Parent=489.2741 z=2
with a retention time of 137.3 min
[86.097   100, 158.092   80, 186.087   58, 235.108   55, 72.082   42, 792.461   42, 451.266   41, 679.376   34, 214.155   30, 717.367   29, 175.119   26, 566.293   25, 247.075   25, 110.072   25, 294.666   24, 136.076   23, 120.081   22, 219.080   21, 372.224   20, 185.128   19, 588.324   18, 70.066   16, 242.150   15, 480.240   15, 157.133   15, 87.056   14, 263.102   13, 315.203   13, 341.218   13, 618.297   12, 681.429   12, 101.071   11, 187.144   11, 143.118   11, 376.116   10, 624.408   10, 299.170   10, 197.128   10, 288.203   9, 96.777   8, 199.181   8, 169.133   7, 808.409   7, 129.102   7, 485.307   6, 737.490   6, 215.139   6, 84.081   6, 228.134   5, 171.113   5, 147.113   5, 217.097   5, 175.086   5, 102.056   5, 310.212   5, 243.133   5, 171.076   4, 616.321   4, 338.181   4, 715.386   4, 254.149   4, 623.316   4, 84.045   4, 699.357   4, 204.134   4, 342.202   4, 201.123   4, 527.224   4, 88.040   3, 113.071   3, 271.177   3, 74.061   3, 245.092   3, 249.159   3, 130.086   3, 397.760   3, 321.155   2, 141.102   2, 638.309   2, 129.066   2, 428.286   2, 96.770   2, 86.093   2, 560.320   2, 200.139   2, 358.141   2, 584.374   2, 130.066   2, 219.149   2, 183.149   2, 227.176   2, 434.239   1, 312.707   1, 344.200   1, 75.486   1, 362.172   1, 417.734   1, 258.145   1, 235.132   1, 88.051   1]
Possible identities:
#1 (cam)-AIGLDIYR - 45%
#2 (cam)-AIGLDLYR - 45%
Leucine and isoleucine cannot be told apart here.
Measured neutral mass: 976.534 Da
Fragment matches, taking the likeliest candidate: y1 (175.12), y2 (338.18), y3 (451.27), y4 (566.29), y5 (679.38), b1 (129.07), b2 (242.15), b3 (299.17), y1-NH3 (158.09), y2-NH3 (321.16), y3-NH3 (434.24), a1 (101.07), a2 (214.16), a3 (271.18), int LDI (342.20), imm(L/I) (86.10), imm(D) (88.04), imm(Y) (136.08)

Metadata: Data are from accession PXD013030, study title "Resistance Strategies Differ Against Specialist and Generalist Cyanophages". Sample details: organism: Synechococcus; treatment: cyanophage infection. Peptides were produced with trypsin as the protease. Fragmentation: HCD; instrument: Q Exactive.